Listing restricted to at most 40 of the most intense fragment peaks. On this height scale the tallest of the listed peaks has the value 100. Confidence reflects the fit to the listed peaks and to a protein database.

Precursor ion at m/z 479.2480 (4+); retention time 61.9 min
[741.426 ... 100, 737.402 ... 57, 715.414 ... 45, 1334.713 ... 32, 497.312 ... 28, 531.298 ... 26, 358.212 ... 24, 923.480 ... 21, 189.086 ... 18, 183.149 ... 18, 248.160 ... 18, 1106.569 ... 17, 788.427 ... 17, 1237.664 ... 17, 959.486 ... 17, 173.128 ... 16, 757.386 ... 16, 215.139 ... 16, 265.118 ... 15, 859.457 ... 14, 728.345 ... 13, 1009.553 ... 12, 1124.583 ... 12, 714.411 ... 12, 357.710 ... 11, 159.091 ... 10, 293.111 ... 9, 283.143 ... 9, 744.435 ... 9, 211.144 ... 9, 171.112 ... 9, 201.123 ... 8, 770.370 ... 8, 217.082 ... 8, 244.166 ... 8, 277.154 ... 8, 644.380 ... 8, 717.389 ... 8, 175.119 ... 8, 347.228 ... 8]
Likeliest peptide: LYESSPLENHHFIVTK (good)
Modified residues: none
Molecular formula: C88H132N22O26
Error: -2.8 ppm
Matched intensity: 17%
Cleavages seen: 7 of 15
Precursor neutral mass: 1912.963 Da
Peaks accounted for:
[741.426 ... 100 unknown, 737.402 ... 57 unknown, 715.414 ... 45 unknown, 1334.713 ... 32 y11, 497.312 ... 28 unknown, 531.298 ... 26 unknown, 358.212 ... 24 unknown, 923.480 ... 21 unknown, 189.086 ... 18 unknown, 183.149 ... 18 unknown, 248.160 ... 18 y2, 1106.569 ... 17 y9-18, 788.427 ... 17 unknown, 1237.664 ... 17 y10, 959.486 ... 17 unknown, 173.128 ... 16 unknown, 757.386 ... 16 unknown, 215.139 ... 16 unknown, 265.118 ... 15 unknown, 859.457 ... 14 unknown, 728.345 ... 13 unknown, 1009.553 ... 12 unknown, 1124.583 ... 12 y9, 714.411 ... 12 unknown, 357.710 ... 11 unknown, 159.091 ... 10 unknown, 293.111 ... 9 unknown, 283.143 ... 9 unknown, 744.435 ... 9 y6, 211.144 ... 9 unknown, 171.112 ... 9 unknown, 201.123 ... 8 unknown, 770.370 ... 8 unknown, 217.082 ... 8 unknown, 244.166 ... 8 unknown, 277.154 ... 8 b2, 644.380 ... 8 unknown, 717.389 ... 8 unknown, 175.119 ... 8 unknown, 347.228 ... 8 y3]

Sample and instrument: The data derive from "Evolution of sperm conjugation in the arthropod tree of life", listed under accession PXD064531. Recorded for this sample: organism: Cuerna striata; material: spermatostyles (pooled from several males); extract: SDS-PAGE gel slice, in-gel tryptic digest; fraction: gel slice 3. Proteins were proteolysed with trypsin. Instrument used: Orbitrap Fusion Lumos.